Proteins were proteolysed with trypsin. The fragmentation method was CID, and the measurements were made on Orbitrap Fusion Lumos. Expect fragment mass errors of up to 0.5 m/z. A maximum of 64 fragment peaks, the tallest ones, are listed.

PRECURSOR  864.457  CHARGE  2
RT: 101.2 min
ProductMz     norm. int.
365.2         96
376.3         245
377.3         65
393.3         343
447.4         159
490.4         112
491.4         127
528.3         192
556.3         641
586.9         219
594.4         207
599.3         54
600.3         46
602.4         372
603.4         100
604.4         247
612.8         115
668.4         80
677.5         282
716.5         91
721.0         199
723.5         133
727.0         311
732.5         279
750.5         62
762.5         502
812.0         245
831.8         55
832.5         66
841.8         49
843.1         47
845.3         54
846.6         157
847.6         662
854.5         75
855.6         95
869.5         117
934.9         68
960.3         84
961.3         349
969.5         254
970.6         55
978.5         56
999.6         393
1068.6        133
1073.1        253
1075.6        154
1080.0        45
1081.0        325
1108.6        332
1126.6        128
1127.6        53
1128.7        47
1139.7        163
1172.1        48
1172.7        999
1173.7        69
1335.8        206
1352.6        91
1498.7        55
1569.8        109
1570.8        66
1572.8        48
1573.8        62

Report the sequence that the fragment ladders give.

Neutral mass 1726.899 Da (precursor m/z 864.457, 2+).

y ions, from the C-terminus, starting at water plus a proton (19.018):
y1 376.3: +357.3 = K(+229.16)
y3 602.4: +226.1 = possibly E + P, or L/I + L/I
y4 716.5: +114.1 = N
y6 978.5: +262.0 = possibly D + F, or D + M(+15.99), or M + M, or V + Y
y7 1075.6: +97.1 = P
y8 1172.7: +97.1 = P
y9 1335.8: +163.1 = Y
Between the last y ion and the whole peptide (MH+): 392.1 = Y with the terminal +229.16

b series, read from the N-terminus, beginning at a proton (1.007):
b1 393.3: +392.3 = Y with the terminal +229.16
b2 556.3: +163.0 = Y
b4 750.5: +194.2 = possibly G + H, or P + P
b ion 1126.6: +376.1 = an unread stretch
b ion 1352.6: +226.0 = possibly E + P, or L/I + L/I
Step from the last b ion to MH+ less water: 357.3 = K(+229.16)

These steps get as far as (tmt)-YYPP(262.0 Da)N(226.0 Da)K(tmt), leaving the gaps open.

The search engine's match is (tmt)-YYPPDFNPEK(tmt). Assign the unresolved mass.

Gap 262.0 -> DF (262.095)
Gap 226.0 -> PE (226.095)
Whole peptide: calculated 1726.897 Da, measured 1726.899.

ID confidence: almost certain
Fragment ions: {"y1": 376.3, "y3": 602.4, "y4": 716.5, "y6": 978.5, "y7": 1075.6, "y8": 1172.7, "y8²⁺": 586.9, "y9": 1335.8, "y9²⁺": 668.4, "b1": 393.3, "b2": 556.3, "b4": 750.5, "b7": 1126.6, "b9": 1352.6, "y5-NH3": 846.6, "b4-H2O": 732.5, "b7-H2O": 1108.6, "a1": 365.2, "a2": 528.3, "prec-H2O²⁺": 855.6, "y1 13C": 377.3, "y3 13C": 603.4, "b7 13C": 1127.6, "y8 13C": 1173.7}